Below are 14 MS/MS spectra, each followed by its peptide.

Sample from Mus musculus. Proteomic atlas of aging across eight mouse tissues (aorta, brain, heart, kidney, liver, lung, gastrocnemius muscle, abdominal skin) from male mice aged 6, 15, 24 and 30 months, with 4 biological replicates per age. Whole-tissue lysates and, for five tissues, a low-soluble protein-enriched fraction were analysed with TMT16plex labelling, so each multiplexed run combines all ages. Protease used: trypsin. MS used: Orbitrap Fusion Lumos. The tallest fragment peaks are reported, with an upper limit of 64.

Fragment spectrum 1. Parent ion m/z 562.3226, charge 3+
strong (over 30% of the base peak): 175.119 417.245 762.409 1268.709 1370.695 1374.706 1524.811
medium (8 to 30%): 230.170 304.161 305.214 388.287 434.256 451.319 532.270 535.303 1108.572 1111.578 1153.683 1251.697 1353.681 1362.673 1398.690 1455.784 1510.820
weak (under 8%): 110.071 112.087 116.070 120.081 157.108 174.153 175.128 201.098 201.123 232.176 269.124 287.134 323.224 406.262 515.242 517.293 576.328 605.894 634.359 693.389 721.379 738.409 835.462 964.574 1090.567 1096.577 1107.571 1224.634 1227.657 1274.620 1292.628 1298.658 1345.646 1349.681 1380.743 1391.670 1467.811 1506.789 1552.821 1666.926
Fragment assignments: [(417.245, "y3"), (175.119, "y1"), (1268.709, "b5"), (434.256, "b1"), (1251.697, "y7"), (535.303, "b2"), (305.214, "cleaved tag"), (532.270, "y4"), (1153.683, "b4"), (304.161, "y2"), (112.087, "imm R-17"), (287.134, "y2-17"), (835.462, "int. TWK[+304.2071]D"), (406.262, "a1"), (721.379, "b3"), (964.574, "y5"), (515.242, "y4-17"), (517.293, "b2-18"), (157.108, "y1-18"), (693.389, "a3")]
Proposed peptides:
  [+304.2071]-ETWK[+304.2071]DIER 0.99

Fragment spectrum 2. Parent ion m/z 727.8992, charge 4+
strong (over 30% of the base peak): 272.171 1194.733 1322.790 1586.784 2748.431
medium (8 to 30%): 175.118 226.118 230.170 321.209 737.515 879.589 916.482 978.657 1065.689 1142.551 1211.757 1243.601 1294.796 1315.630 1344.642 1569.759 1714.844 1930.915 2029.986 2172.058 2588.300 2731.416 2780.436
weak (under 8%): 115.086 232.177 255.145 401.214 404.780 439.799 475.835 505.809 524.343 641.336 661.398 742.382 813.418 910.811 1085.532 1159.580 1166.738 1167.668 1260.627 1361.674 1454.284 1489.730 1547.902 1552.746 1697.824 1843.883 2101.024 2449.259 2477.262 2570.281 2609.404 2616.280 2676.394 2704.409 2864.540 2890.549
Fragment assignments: [(272.171, "y2"), (1322.790, "b7"), (1586.784, "y15"), (1194.733, "b6"), (978.657, "b4"), (879.589, "b3"), (2172.058, "y21"), (1569.759, "y15-17"), (1294.796, "a7"), (1714.844, "y16"), (175.118, "y1"), (1930.915, "y18"), (737.515, "b1"), (1142.551, "y11-17"), (1065.689, "b5"), (226.118, "int. QP"), (1243.601, "y12-17"), (1344.642, "y13-17"), (2029.986, "y19"), (1159.580, "y11"), (1361.674, "y13"), (404.780, "b2^2"), (1547.902, "b9"), (1260.627, "y12"), (255.145, "y2-17"), (1697.824, "y16-17"), (1166.738, "a6"), (2101.024, "y20"), (742.382, "y6-17"), (813.418, "y7-17"), (1489.730, "y14"), (1085.532, "y10-17"), (1843.883, "y17"), (401.214, "y3"), (524.343, "b5-18^2"), (641.336, "y5-17")]
Proposed peptides:
  [+304.2071]-K[+304.2071]AAVSEQPQTTGGSQATTREPR 0.99

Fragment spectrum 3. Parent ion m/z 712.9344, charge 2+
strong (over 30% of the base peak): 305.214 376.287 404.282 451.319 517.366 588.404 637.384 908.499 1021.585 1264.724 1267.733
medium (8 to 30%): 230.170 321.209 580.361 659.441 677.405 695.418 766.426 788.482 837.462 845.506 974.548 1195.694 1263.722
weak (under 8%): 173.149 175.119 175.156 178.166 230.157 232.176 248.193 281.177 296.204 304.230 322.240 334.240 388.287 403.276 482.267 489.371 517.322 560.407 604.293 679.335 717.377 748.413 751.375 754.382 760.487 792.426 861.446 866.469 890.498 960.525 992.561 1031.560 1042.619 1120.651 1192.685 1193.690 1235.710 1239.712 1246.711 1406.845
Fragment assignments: [(404.282, "b1"), (517.366, "b2"), (637.384, "y3"), (588.404, "b3"), (1021.585, "y7"), (305.214, "cleaved tag"), (376.287, "a1"), (908.499, "y6"), (451.319, "y1"), (788.482, "b5"), (837.462, "y5"), (659.441, "b4"), (766.426, "y4"), (974.548, "b7"), (580.361, "y2"), (845.506, "b6"), (489.371, "a2"), (760.487, "a5"), (748.413, "y4-18"), (560.407, "a3"), (890.498, "y6-18")]
Proposed peptides:
  [+304.2071]-VIAAEGEK[+304.2071] 0.99

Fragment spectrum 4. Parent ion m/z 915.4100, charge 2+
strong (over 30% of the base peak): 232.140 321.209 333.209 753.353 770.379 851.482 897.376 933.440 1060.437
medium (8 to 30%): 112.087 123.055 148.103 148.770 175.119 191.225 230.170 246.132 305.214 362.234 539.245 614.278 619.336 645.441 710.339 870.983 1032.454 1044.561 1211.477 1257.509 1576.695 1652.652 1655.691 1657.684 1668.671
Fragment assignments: [(232.140, "y2"), (770.379, "y7"), (897.376, "b5"), (753.353, "y7-17"), (1060.437, "b6"), (933.440, "y8"), (305.214, "cleaved tag"), (539.245, "int. PPTQD"), (619.336, "b3"), (1211.477, "y10"), (175.119, "y1"), (1655.691, "b12"), (112.087, "imm R-17"), (362.234, "b1")]
Proposed peptides:
  [+304.2071]-GQEC[+45.9877]EYPPTQDGR 0.90

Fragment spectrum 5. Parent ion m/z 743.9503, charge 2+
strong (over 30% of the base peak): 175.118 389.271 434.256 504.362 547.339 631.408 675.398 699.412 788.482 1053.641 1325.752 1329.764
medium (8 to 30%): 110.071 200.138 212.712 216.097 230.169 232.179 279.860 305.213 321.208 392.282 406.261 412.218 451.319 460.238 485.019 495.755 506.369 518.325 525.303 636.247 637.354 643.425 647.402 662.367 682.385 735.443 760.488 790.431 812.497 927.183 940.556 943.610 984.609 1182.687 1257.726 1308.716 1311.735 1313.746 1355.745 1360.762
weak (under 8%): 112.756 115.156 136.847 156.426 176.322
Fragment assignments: [(788.482, "b4"), (675.398, "b3"), (699.412, "y6"), (1053.641, "y9"), (434.256, "b1"), (175.118, "y1"), (547.339, "b2"), (812.497, "y7"), (940.556, "y8"), (305.213, "cleaved tag"), (412.218, "int. PVTN"), (760.488, "a4"), (406.261, "a1"), (682.385, "y6-17"), (525.303, "int. PVTNI"), (647.402, "a3"), (984.609, "b6")]
Proposed peptides:
  [+304.2071]-EIQIPVTNIR 0.99

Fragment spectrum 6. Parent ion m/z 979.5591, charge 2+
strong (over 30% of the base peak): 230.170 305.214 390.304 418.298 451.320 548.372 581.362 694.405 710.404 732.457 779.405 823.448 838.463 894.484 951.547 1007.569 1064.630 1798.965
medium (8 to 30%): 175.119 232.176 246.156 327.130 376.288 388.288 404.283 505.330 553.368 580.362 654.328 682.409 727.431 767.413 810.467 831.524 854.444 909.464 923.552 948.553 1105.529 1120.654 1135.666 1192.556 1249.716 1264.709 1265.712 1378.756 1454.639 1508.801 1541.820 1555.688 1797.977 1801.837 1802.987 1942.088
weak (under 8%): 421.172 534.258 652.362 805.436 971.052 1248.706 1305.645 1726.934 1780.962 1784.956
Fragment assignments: [(418.298, "b1"), (838.463, "b4"), (305.214, "cleaved tag"), (951.547, "b5"), (451.320, "y1"), (710.404, "b3"), (694.405, "y3"), (390.304, "a1"), (581.362, "b2"), (894.484, "y5"), (1007.569, "y6"), (823.448, "y4"), (1064.630, "b6"), (580.362, "y2"), (1135.666, "b7"), (810.467, "a4"), (1378.756, "b9"), (923.552, "a5"), (1120.654, "y7"), (1264.709, "b8"), (682.409, "a3"), (553.368, "a2"), (421.172, "int. YEQ"), (805.436, "y4-18"), (971.052, "p-17^2"), (534.258, "int. YEQI"), (1248.706, "y8")]
Proposed peptides:
  [+304.2071]-LYEQILAENEK[+304.2071] 0.99

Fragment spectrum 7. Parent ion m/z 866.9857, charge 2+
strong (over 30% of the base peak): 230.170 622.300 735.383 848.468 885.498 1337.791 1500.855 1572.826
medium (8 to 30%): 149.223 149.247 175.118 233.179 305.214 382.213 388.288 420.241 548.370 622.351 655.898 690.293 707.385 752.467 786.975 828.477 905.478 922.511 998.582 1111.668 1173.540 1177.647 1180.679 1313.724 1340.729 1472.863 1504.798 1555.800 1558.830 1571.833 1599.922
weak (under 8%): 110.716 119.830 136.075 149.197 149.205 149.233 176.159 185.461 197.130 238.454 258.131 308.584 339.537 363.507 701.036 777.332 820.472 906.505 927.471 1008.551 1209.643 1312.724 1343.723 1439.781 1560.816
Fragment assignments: [(622.300, "b3"), (848.468, "b5"), (735.383, "b4"), (1500.855, "b8"), (1337.791, "b7"), (885.498, "y5"), (420.241, "b1"), (1599.922, "b9"), (305.214, "cleaved tag"), (998.582, "y6"), (1313.724, "y9"), (1111.668, "y7"), (1472.863, "a8"), (752.467, "int. GK[+304.2071]YV"), (828.477, "y4"), (707.385, "a4"), (136.075, "imm Y"), (820.472, "a5")]
Proposed peptides:
  [+304.2071]-DSDILGK[+304.2071]YVD 0.99

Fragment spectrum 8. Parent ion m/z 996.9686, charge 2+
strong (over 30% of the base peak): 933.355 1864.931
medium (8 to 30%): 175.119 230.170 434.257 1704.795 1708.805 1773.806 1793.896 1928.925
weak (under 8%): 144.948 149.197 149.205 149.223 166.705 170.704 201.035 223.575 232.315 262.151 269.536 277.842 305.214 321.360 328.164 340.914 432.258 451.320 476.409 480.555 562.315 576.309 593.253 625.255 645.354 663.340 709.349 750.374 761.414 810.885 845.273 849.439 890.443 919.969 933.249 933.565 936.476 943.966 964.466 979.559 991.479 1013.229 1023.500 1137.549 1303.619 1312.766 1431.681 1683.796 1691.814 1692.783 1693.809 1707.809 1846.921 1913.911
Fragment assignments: [(434.257, "b1"), (175.119, "y1"), (1137.549, "y12"), (562.315, "b2"), (305.214, "cleaved tag"), (849.439, "y9"), (750.374, "y8"), (1023.500, "y11"), (576.309, "y6"), (936.476, "y10"), (432.258, "y4"), (663.340, "y7"), (709.349, "b3"), (645.354, "b3-64")]
Proposed peptides:
  [+304.2071]-EQM[+15.9949]M[+15.9949]NSSVSSGSGSLR 0.99

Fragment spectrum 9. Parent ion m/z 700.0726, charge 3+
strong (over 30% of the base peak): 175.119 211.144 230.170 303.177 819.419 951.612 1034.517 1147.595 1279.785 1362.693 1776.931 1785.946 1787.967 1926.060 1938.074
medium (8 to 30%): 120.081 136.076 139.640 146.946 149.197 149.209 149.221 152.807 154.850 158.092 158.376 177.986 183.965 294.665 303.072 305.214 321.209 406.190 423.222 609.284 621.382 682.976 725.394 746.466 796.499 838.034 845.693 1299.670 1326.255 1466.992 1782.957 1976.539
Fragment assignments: [(1279.785, "b6"), (175.119, "y1"), (951.612, "b3"), (819.419, "y7"), (1147.595, "y10"), (1034.517, "y9"), (609.284, "y5"), (305.214, "cleaved tag"), (158.092, "y1-17")]
Proposed peptides:
  [+304.2071]-K[+304.2071]VDLSQPLIATC[+45.9877]R 0.90

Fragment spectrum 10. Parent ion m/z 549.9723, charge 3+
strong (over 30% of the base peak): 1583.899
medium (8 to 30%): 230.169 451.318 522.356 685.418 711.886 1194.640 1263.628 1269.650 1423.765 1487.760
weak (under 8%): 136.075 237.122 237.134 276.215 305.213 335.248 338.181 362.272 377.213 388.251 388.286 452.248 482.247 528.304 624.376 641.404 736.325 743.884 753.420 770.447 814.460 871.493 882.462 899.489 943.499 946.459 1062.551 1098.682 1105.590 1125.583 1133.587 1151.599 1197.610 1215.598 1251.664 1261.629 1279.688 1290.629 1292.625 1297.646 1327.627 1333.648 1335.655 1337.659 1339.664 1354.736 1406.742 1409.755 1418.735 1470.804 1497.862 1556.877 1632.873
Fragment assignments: [(451.318, "y1"), (522.356, "y2"), (685.418, "y3"), (452.248, "b1"), (136.075, "imm Y"), (305.213, "cleaved tag"), (899.489, "b5-64"), (1133.587, "b7-64"), (943.499, "y5"), (641.404, "b3-64"), (814.460, "y4"), (482.247, "b5^2"), (946.459, "b5-17"), (1062.551, "b6-64"), (770.447, "b4-64")]
Proposed peptides:
  [+304.2071]-M[+15.9949]PREEYAK[+304.2071] 0.90

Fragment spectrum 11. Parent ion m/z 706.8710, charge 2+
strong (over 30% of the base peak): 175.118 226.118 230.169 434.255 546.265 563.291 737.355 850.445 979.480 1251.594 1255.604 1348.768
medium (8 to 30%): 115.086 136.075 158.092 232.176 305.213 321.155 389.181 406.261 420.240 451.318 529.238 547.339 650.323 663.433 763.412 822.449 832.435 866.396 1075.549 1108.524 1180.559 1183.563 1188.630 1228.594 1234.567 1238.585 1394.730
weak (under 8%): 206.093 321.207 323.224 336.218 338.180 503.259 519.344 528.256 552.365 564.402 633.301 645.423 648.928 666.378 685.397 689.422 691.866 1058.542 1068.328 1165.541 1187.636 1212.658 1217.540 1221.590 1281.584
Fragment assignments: [(175.118, "y1"), (979.480, "y8"), (737.355, "y6"), (850.445, "b5"), (434.255, "b1"), (546.265, "y4-17"), (563.291, "y4"), (226.118, "int. PQ"), (763.412, "b4"), (321.155, "y2-17"), (832.435, "b5-18"), (866.396, "y7"), (305.213, "cleaved tag"), (547.339, "b2"), (1075.549, "b7"), (822.449, "a5"), (158.092, "y1-17"), (136.075, "imm Y"), (650.323, "y5"), (389.181, "int. PQY"), (406.261, "a1"), (338.180, "y2"), (633.301, "y5-17"), (1221.590, "b8-17"), (519.344, "a2")]
Proposed peptides:
  [+304.2071]-EIESSPQYR 0.99

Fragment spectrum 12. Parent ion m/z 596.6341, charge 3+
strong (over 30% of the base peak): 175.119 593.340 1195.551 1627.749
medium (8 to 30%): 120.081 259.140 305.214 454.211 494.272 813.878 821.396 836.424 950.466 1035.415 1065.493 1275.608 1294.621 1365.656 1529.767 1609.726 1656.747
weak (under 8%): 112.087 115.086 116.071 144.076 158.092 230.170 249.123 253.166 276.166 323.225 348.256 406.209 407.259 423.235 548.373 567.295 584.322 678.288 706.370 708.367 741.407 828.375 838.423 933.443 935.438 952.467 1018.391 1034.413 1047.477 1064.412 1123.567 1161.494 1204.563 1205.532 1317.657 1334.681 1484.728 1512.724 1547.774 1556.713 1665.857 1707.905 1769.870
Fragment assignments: [(593.340, "y5"), (1195.551, "b8"), (175.119, "y1"), (1365.656, "b10"), (1294.621, "b9"), (120.081, "imm F"), (950.466, "y9"), (494.272, "y4"), (259.140, "y2-17"), (1065.493, "y10"), (836.424, "y8"), (454.211, "b1"), (821.396, "b4-17"), (305.214, "cleaved tag"), (1512.724, "b11"), (567.295, "b2"), (838.423, "b4"), (158.092, "y1-17"), (406.209, "y3-17"), (706.370, "b3-17"), (708.367, "y6"), (423.235, "y3"), (933.443, "y9-17"), (276.166, "y2"), (952.467, "b5"), (112.087, "imm R-17"), (935.438, "b5-17"), (1204.563, "y11-17"), (1317.657, "y12-17"), (249.123, "int. FT"), (1334.681, "y12"), (1484.728, "a11"), (1047.477, "y10-18")]
Proposed peptides:
  [+304.2071]-C[+45.9877]LRDNAGDVAFTR 0.90

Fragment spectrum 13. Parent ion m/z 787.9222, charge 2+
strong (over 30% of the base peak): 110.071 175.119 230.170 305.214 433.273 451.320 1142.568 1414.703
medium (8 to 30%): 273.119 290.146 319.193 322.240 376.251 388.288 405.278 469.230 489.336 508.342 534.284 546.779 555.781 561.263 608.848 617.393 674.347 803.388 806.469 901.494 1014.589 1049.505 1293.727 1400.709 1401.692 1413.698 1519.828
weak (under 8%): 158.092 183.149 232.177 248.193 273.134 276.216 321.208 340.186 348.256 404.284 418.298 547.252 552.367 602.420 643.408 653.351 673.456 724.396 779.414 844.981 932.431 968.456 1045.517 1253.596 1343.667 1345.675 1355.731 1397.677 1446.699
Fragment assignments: [(1142.568, "y10"), (433.273, "b1"), (175.119, "y1"), (305.214, "cleaved tag"), (290.146, "y2"), (405.278, "a1"), (901.494, "b5"), (674.347, "y6"), (803.388, "y7"), (469.230, "int. PLEE"), (561.263, "y5"), (273.119, "y2-17"), (643.408, "b3"), (932.431, "y8"), (653.351, "int. PLEELA"), (158.092, "y1-17"), (340.186, "int. PLE"), (1045.517, "y9"), (779.414, "p-17^2")]
Proposed peptides:
  [+304.2071]-QPLEELAAEDR 0.99

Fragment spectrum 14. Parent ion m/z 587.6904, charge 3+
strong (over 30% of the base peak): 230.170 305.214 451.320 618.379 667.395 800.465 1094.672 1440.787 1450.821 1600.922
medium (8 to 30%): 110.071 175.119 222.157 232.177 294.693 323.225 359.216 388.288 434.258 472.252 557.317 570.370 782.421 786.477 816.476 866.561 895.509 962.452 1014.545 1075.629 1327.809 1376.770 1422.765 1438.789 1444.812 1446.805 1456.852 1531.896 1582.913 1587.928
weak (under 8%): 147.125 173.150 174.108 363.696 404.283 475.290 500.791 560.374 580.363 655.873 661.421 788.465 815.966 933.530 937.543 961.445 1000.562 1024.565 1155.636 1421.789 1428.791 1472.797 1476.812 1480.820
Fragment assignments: [(451.320, "y1"), (667.395, "y3"), (1094.672, "b4"), (305.214, "cleaved tag"), (782.421, "y4"), (434.258, "b1"), (1327.809, "y6"), (895.509, "y5"), (866.561, "b2"), (655.873, "b6^2"), (580.363, "y2"), (661.421, "int. K[+304.2071]ID")]
Proposed peptides:
  [+304.2071]-EK[+304.2071]IDSEK[+304.2071] 0.99